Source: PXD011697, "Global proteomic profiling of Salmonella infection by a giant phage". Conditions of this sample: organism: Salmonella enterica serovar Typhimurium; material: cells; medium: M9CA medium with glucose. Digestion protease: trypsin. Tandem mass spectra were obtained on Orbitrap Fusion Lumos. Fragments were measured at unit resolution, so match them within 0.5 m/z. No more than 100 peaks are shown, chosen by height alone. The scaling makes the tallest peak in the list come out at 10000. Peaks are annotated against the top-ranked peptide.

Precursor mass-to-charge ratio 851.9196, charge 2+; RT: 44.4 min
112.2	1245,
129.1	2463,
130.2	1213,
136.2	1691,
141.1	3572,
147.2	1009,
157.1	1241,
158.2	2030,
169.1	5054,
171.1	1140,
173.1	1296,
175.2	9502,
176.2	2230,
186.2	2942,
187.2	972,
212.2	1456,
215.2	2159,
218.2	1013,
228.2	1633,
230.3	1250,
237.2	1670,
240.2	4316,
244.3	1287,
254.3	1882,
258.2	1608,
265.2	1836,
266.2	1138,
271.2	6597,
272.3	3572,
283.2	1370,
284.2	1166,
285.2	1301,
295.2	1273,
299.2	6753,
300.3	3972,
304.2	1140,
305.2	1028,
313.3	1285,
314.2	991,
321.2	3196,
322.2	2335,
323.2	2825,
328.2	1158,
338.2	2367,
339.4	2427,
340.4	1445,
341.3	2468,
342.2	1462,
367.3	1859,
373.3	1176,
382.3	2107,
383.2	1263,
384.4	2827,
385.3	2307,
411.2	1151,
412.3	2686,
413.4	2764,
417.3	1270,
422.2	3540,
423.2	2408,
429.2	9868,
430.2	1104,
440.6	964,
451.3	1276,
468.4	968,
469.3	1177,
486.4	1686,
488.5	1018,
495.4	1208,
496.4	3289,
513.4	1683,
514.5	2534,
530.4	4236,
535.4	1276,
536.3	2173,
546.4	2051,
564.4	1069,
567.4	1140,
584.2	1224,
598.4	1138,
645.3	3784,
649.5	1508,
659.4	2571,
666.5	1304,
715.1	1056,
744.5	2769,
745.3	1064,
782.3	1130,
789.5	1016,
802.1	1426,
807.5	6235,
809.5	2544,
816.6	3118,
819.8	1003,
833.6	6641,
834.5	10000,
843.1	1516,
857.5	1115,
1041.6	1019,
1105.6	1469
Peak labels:
| m/z | ion |
|---|---|
| 129.1 | y1-H2O |
| 141.1 | a2 |
| 147.2 | y1 |
| 169.1 | b2 |
| 212.2 | a3 |
| 218.2 | y2 |
| 240.2 | b3 |
| 323.2 | b4-H2O |
| 341.3 | b4 |
| 429.2 | y4 |
| 430.2 | y4 isotope |
| 451.3 | b5-H2O |
| 469.3 | b5 |
| 530.4 | y5 |
| 598.4 | b6 |
| 645.3 | y6 |
| 744.5 | y7 |
| 843.1 | precursor-H2O++ |
| 857.5 | y8 |
| 1105.6 | y10 |
What it could be:
1. (+26)-AAATQEM(ox)TLVDTPNAK [85%]
2. something unlisted [15%]
Modified residues: an acetaldehyde adduct on the N-terminus and oxidation on M7
Monoisotopic mass: 1701.8244 Da
Precursor mass error: +0.2 ppm
Intensity explained: 24%
Bond coverage: 12 of 15
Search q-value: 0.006
Order not fixed by the main ion series: A1-A2, M7-T8, P13-N14